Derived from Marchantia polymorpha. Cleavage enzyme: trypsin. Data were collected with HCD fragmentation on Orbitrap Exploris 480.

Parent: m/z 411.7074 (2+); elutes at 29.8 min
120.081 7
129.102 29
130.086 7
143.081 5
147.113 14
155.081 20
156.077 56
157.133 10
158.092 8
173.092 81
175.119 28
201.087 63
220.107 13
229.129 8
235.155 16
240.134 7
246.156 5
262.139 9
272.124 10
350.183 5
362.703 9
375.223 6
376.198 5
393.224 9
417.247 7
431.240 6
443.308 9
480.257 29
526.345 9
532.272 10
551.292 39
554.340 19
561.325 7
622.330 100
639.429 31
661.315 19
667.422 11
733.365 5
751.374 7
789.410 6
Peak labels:
175.119,y_1
246.156,y_2
393.224,y_3
480.257,y_4
551.292,y_5
622.330,y_6
751.374,y_7
201.087,b_2
272.124,b_3
158.092,y_1-NH3
229.129,y_2-NH3
733.365,y_7-H2O
173.092,a_2
143.081,int(AA)
120.081,immonium F
Ranking:
1. AEAASFAR (0.99)
PTMs: none; Chemical formula: C35H55N11O12; Intensity explained: 54%; Bonds covered: 7 of 7; Precursor neutral mass: 821.400 Da; Residues whose order the peaks leave open: none